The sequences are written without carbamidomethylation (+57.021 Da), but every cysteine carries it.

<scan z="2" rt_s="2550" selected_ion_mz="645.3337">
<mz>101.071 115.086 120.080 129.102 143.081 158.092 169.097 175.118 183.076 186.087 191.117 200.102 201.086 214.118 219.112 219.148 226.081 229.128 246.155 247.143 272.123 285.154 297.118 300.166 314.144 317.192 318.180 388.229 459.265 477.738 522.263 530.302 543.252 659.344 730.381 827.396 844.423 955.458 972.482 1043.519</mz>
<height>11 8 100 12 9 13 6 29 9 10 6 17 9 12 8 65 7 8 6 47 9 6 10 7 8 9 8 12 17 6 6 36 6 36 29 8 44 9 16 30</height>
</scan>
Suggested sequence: VFAQNAEAAAAAR
Chance of being right: 99%
Molecular formula: C55H88N18O18
Theoretical neutral mass: 1288.6524 Da
Precursor error: +0.3 ppm
Matched intensity: 95%
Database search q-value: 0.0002
Stretches of unproven order: V1-F2
Peak annotations: 120.080 is immonium F, 219.148 is a2, 247.143 is b2, 844.423 is y9, 530.302 is y6, 659.344 is y7, 1043.519 is y11, 730.381 is y8, 175.118 is y1, 459.265 is y5, 200.102 is int(AQ), 972.482 is y10, 158.092 is y1-NH3, 388.229 is y4, 214.118 is int(AAA), 101.071 is immonium Q, 186.087 is int(NA), 317.192 is y3, 955.458 is b10-H2O, 143.081 is int(AA), 183.076 is int(AE-H2O), 201.086 is int(AE), 272.123 is int(AEA), 115.086 is int(AA-CO), 318.180 is b3, 219.112 is int(FA), 229.128 is y2-NH3, 314.144 is int(AQN), 827.396 is y9-NH3, 300.166 is b3-H2O, 191.117 is int(FA-CO), 285.154 is int(AAAA), 246.155 is y2, 543.252 is b5-NH3, 522.263 is y11²⁺, 477.738 is y10-H2O²⁺

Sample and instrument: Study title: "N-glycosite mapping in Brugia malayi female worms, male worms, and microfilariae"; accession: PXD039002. Source organism: Brugia malayi. Recorded for this sample: material: microfilariae; time: microfilariae; treatment: PNGase F deglycosylation in 18O water; extract: total tryptic peptides (no enrichment). Cleavage enzyme: trypsin. Spectra were acquired by HCD fragmentation; the instrument was Q Exactive.